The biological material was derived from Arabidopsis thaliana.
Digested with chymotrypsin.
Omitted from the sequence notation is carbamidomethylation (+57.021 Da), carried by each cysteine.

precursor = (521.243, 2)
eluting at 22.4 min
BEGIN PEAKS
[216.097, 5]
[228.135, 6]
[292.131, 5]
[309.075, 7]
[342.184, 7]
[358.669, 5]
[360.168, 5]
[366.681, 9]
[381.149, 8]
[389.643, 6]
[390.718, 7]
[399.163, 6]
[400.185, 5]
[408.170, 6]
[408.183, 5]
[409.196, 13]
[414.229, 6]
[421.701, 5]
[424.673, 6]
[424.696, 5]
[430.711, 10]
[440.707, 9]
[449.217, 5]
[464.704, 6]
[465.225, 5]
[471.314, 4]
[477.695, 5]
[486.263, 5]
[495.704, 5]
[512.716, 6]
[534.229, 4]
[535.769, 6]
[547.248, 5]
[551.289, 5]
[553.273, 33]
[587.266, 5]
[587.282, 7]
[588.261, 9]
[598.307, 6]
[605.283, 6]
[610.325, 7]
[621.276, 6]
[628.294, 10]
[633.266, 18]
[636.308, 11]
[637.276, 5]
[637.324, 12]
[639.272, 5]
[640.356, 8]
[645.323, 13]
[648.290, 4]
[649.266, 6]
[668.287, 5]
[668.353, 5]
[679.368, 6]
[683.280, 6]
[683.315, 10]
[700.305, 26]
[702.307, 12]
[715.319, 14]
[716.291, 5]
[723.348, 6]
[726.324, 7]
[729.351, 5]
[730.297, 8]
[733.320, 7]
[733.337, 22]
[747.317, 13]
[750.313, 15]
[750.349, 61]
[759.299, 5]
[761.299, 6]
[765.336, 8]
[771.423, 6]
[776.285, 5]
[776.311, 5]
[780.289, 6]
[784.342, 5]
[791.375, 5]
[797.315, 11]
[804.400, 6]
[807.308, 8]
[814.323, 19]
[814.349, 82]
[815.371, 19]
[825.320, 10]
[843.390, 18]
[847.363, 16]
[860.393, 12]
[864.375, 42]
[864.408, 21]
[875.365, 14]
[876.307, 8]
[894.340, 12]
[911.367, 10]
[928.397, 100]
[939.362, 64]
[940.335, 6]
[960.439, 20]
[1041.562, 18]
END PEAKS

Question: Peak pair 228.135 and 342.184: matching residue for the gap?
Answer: The residue mass of asparagine (N) is 114.043, which matches the gap of 114.049.

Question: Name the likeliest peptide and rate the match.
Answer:
1) LNNM(ox)RSQY, 0.99

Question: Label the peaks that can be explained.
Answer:
y7: 928.397
y6: 814.349
y4: 553.273
y5: 700.305
b7-NH3: 843.390
b6-NH3: 715.319
b5: 645.323
b7: 860.393
y6-NH3: 797.315
b5-NH3: 628.294
y7-NH3: 911.367
b7^2+: 430.711
b6^2+: 366.681
b3: 342.184
y5-NH3: 683.280
b2: 228.135
y6-NH3^2+: 399.163
y7^2+: 464.704
b6-CH4SO: 668.353
b7-H2O^2+: 421.701
y2-H2O: 292.131

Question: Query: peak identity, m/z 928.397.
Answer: At m/z 928.397 the ion is y7, which denotes the last 7 residues (NNMRSQY), charge 1+.

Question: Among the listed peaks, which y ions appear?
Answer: y4, y5, y6 and y7.

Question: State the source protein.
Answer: Keratin, type I cytoskeletal 10 (KRT10, P13645, Homo sapiens), residues 318 to 325.

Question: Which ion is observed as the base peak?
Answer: The signal at m/z 928.397 corresponds to y7, namely the last 7 residues (NNMRSQY), charge 1+.